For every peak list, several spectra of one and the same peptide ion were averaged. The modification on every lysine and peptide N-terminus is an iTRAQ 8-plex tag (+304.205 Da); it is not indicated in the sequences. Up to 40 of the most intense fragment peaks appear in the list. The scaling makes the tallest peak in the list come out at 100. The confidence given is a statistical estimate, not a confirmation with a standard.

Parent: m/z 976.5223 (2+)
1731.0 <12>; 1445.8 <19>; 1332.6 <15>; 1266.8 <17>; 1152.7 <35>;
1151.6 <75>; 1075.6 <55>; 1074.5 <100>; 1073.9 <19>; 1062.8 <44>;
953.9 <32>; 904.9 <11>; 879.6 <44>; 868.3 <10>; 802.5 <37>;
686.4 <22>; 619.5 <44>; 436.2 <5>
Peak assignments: 1151.6 -> y8 | 1266.8 -> y9 | 686.4 -> b3 | 1074.5 -> b7 | 1075.6 -> b7+i | 1152.7 -> y8+i
Leading candidate: AYFDSADWALGK
Assignment confidence: 90%
Calculated mass: 1951.0301 Da; Share of listed intensity explained: 51%

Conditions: Organism: Arabidopsis thaliana. Note that fragmentation was by CID. Fragments were measured at unit resolution, so match them within 0.5 m/z.